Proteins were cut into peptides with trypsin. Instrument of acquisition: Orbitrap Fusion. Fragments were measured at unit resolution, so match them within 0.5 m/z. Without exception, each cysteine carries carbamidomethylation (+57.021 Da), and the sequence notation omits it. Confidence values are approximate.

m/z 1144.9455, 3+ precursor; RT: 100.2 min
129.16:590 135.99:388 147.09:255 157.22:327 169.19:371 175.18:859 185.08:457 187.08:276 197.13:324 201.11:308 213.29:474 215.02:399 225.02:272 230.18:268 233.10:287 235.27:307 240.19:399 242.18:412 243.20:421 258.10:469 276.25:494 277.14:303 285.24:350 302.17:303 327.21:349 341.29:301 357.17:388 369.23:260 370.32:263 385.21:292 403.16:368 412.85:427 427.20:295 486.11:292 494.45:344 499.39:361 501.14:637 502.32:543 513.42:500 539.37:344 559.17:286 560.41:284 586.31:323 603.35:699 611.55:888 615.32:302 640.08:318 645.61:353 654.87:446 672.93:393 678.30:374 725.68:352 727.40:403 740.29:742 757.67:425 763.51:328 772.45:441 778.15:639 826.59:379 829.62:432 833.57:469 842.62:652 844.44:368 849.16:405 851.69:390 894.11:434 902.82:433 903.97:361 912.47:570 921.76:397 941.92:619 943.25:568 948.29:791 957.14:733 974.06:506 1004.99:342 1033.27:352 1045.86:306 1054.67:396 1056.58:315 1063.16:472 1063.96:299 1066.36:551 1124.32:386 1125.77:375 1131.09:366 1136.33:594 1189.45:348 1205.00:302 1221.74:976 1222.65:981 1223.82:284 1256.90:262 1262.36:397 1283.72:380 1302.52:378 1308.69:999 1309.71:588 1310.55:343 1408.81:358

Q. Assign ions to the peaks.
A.
  175.18 y1+
  276.25 y2+
  603.35 y5+
  740.29 y6+
  912.47 y8+
  1221.74 y11+
  1308.69 y12+
  1189.45 y23++
  242.18 b2+
  499.39 b5+
  727.40 b7+
  1056.58 b10+
  1283.72 b12+
  921.76 b18++
  957.14 b19++
  1063.16 b21++
  1205.00 b24++
  842.62 b16++ or b8+
  1309.71 y12+ M+1

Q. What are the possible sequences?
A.
#1 KLDAADLDVDKVADTLTGALVSPVITAHPTETR, 0.99